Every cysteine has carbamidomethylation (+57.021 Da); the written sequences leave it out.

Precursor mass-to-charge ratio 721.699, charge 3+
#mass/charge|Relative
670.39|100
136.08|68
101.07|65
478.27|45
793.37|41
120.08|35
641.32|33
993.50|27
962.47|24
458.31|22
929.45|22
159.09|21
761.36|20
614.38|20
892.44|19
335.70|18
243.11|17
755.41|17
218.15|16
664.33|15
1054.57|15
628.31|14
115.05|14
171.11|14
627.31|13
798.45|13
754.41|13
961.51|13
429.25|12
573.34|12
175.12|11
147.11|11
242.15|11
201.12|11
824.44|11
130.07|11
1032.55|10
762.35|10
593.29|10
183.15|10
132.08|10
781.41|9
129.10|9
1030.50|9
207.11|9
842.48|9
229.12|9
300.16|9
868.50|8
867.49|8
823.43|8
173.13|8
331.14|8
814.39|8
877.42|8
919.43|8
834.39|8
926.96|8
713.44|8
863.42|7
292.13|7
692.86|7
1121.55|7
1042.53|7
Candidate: LGAWDAFPALQTVEADPYAK - very high
Calculated mass: 2162.0684 Da; Protein: Transmembrane protein (RL1392, Q1MJH1); Position in protein: 38-57; Observed mass: 2162.075 Da
Peak assignments: 147.11: y1+, 218.15: y2+, 478.27: y4+, 593.29: y5+, 664.33: y6+, 793.37: y7+, 892.44: y8+, 993.50: y9+, 1121.55: y10+, 171.11: b2+, 242.15: b3+, 761.36: b7+, 929.45: b9+, 1042.53: b10+, 129.10: y1-H2O+, 201.12: y2-NH3+, 692.86: y13-H2O++, 300.16: int VEA, 101.07: imm Q, 120.08: imm F, 136.08: imm Y, 159.09: imm W
Probably co-isolated: QAADAGIPVVAIDAILPDGPQK (3+), giving 429.25: y4+, 627.31: b7+, 641.32: y6+, 754.41: y7+, 823.43: b9+, 867.49: y8+

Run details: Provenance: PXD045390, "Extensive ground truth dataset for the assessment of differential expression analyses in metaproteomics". The sample was digested using trypsin. Note that the data were acquired on Orbitrap Exploris 480 with HCD fragmentation.